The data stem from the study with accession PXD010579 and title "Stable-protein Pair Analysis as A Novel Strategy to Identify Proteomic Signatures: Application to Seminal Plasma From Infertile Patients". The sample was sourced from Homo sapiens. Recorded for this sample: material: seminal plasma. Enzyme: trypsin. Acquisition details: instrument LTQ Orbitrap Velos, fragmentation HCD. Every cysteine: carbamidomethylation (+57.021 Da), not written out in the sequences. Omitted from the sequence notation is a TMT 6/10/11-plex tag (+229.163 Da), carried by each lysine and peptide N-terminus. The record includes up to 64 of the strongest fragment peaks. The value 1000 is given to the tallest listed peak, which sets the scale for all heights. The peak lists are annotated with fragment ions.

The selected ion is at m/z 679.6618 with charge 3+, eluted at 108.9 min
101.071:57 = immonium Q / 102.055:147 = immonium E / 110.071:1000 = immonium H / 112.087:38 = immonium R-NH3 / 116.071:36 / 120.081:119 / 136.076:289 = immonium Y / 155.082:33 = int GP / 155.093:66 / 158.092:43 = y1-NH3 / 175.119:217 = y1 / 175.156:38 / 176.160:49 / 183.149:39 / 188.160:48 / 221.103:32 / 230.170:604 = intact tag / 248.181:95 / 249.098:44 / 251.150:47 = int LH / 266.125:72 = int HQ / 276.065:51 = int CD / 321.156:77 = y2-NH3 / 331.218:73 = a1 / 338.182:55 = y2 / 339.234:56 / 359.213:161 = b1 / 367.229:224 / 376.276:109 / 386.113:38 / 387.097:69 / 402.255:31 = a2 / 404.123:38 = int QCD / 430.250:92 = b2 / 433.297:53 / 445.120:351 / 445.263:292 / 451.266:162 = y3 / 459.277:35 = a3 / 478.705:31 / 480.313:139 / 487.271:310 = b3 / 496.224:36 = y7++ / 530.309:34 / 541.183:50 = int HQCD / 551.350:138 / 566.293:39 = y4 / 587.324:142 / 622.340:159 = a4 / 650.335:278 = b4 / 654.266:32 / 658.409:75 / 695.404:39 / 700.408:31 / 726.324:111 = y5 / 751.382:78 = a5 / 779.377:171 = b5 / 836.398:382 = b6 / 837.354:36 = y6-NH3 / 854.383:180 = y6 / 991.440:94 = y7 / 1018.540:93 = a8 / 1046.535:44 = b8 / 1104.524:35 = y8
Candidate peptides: {"EAGYEGPLHQCDIYR": "very strong"}
Modified residues: only the fixed ones | Monoisotopic mass: 2035.9625 Da | Matched intensity: 69% | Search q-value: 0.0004 | Protein match: Angiotensin-converting enzyme (ACE, P12821) | Location: 547-561 | Order not shown by the fragments: none